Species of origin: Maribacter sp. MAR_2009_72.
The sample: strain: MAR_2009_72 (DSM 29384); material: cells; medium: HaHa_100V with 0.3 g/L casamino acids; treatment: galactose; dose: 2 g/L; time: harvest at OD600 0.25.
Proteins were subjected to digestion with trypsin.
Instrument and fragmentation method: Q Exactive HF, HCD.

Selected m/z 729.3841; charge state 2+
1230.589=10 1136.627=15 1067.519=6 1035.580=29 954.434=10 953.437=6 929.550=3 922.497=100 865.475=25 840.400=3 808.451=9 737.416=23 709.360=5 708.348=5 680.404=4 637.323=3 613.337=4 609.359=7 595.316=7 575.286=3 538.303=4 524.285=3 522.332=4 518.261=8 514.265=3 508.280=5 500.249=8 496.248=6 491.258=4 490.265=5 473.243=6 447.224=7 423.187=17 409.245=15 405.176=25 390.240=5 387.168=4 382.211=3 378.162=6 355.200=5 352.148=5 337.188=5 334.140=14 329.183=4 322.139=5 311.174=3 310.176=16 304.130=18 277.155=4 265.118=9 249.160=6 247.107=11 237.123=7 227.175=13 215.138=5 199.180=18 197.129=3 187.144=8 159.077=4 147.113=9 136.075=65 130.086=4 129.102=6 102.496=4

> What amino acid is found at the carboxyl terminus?
K, that is, lysine.

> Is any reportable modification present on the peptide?
No modifications to list.

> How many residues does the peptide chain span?
It has 15 residues.

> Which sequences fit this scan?
1. ASYTLGGAGASIVYK 0.99

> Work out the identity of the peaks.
[(129.102, "y1-H2O"), (130.086, "y1-NH3"), (136.075, "Imm-Y"), (147.113, "y1"), (159.077, "b2"), (187.144, "int TL-CO"), (197.129, "int TL-H2O"), (215.138, "int TL"), (237.123, "int YT-CO"), (247.107, "int YT-H2O"), (265.118, "int YT"), (304.130, "b3-H2O"), (310.176, "y2"), (322.139, "b3"), (329.183, "int TLGG"), (334.140, "int SYT-H2O"), (352.148, "int SYT"), (405.176, "b4-H2O"), (409.245, "y3"), (423.187, "b4"), (518.261, "b5-H2O"), (522.332, "y4"), (575.286, "b6-H2O"), (609.359, "y5"), (737.416, "y7"), (808.451, "y8"), (865.475, "y9"), (922.497, "y10"), (1035.580, "y11"), (1136.627, "y12")]

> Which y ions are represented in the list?
y1, y2, y3, y4, y5, y7, y8, y9, y10, y11 and y12.

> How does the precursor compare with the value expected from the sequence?
The expected m/z is 729.3854, making the error -1.7 ppm.

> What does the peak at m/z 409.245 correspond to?
The identity of the m/z 409.245 peak is y3: the last 3 residues (VYK), charge 1+.